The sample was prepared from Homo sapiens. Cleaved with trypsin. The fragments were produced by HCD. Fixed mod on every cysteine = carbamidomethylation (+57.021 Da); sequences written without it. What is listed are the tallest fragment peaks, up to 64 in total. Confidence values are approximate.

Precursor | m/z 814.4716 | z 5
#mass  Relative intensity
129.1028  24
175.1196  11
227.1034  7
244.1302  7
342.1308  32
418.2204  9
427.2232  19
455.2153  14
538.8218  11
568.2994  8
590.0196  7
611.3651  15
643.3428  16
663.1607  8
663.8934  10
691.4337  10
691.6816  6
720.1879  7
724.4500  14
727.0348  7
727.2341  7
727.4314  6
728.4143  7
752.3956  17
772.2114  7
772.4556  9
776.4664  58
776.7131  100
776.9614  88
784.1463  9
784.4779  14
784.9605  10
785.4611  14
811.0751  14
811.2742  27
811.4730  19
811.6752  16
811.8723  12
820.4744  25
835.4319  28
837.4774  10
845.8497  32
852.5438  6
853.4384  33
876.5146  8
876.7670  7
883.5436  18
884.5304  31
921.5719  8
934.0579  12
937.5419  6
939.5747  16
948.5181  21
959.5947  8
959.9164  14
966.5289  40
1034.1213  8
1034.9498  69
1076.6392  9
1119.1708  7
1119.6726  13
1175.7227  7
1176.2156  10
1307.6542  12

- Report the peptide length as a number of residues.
  37 residues in total.

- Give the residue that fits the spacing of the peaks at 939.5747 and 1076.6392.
  Gap of 137.0645 observed, consistent with residue mass 137.0589 for histidine (H).

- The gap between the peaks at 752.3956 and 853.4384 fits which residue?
  The distance between the peaks is 101.0428, which fits the residue mass of threonine (T), 101.0477.

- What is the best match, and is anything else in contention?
  (pyro)-QVIDKGQTIPEDILGKIAVSIVKALEHLHSKLSVIHR
Posterior probability: 0.99

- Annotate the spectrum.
  175.1196  y1+
611.3651  y5+
724.4500  y6+
852.5438  y7+
939.5747  y8+
1076.6392  y9+
538.8218  y9++
663.8934  y11++
728.4143  y12++
784.9605  y13++
820.4744  y14++
884.5304  y15++
590.0196  y15+++
934.0579  y16++
1034.1213  y18++
1119.1708  y20++
1175.7227  y21++
784.1463  y21+++
845.8497  y23+++
883.5436  y24+++
1034.9498  y28+++
772.4556  y35^5
752.3956  b7+
853.4384  b8+
427.2232  b8++
966.5289  b9+
1307.6542  b12+
921.5719  y8-H2O+
811.4730  y14-H2O++
835.4319  b8-H2O+
418.2204  b8-H2O++
948.5181  b9-H2O+
811.0751  precursor-NH3^5
227.1034  internal PE
244.1302  internal DK
342.1308  internal PED
455.2153  internal IPED
568.2994  internal PEDIL
784.4779  y21+++ iso1
785.4611  y13++ iso1
811.2742  precursor-NH3^5 iso1
1119.6726  y20++ iso1
1176.2156  y21++ iso1